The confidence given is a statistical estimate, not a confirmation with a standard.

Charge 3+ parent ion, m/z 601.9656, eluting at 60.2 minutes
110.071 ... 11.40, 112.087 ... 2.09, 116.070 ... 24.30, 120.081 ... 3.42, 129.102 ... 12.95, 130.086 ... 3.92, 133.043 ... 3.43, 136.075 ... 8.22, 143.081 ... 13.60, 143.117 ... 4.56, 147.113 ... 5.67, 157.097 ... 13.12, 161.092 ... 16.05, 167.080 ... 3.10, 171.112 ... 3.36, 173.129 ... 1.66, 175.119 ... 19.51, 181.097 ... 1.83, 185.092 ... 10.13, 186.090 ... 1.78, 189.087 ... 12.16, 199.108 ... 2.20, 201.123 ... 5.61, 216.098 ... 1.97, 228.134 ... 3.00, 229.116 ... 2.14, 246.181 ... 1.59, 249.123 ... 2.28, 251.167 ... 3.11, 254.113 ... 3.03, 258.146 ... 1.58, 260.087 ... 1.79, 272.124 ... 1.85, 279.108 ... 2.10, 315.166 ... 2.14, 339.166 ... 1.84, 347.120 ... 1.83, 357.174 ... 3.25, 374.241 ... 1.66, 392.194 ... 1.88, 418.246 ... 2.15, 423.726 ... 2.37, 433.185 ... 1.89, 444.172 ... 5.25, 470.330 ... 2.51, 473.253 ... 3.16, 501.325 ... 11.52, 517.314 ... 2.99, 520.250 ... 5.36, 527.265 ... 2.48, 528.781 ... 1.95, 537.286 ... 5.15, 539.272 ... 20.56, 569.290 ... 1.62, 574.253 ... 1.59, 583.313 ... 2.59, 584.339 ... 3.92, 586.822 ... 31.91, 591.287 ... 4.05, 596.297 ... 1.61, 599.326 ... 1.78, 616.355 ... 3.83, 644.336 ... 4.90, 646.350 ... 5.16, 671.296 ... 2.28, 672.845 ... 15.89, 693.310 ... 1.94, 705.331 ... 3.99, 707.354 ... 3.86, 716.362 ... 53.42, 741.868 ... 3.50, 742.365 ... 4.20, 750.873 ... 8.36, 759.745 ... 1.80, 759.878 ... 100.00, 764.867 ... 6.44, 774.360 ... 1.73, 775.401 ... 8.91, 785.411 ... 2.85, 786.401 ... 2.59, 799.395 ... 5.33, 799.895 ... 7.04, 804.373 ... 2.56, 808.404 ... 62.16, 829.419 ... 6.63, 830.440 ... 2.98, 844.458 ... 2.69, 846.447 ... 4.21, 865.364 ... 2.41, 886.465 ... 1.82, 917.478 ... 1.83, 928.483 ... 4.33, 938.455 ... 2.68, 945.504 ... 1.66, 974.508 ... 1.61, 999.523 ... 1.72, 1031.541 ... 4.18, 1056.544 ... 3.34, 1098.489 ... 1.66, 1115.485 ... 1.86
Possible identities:
1) STPSSGDVQVTEDAVRR (prob. 0.99)
Molecular formula: C72H122N24O30 | Error: -0.5 ppm | Cleavages seen: 12 of 16 | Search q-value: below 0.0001 | Organism: Mus musculus | Neutral mass: 1802.875 Da | Residues the ladder does not order: S1-T2, T11-E12, A14-R16
Explained peaks: 175.119 is y1, 501.325 is y4, 251.167 is y4++, 616.355 is y5, 846.447 is y7, 423.726 is y7++, 945.504 is y8, 473.253 is y8++, 537.286 is y9++, 586.822 is y10++, 644.336 is y11++, 672.845 is y12++, 716.362 is y13++, 759.878 is y14++, 808.404 is y15++, 539.272 is y15+++, 189.087 is b2, 599.326 is y5-NH3, 829.419 is y7-NH3, 928.483 is y8-NH3, 1056.544 is y9-NH3, 528.781 is y9-NH3++, 707.354 is y13-H2O++, 750.873 is y14-H2O++, 799.395 is y15-H2O++, 799.895 is y15-NH3++, 161.092 is a2, 258.146 is a3, 157.097 is internal PS-CO, 167.080 is internal PS-H2O, 173.129 is internal VT-CO, 181.097 is internal TP-H2O, 185.092 is internal PS, 199.108 is internal TP, 201.123 is internal VT, 254.113 is internal PSS-H2O, 260.087 is internal SGD, 272.124 is internal PSS, 347.120 is internal SSGD, 444.172 is internal PSSGD, 112.087 is imm. R-NH3
Likely interfering peptide: VAGGSGSESPLLK/2 at m/z 601.32, with 147.113 is y1, 171.112 is b2, 228.134 is b3, 470.330 is y4, 974.508 is y10, 1031.541 is y11

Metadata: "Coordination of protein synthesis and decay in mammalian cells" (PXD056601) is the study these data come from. Biological source: Mus musculus. Proteolysis was carried out with trypsin. Tandem mass spectra were obtained on Orbitrap Exploris 480 by means of HCD fragmentation.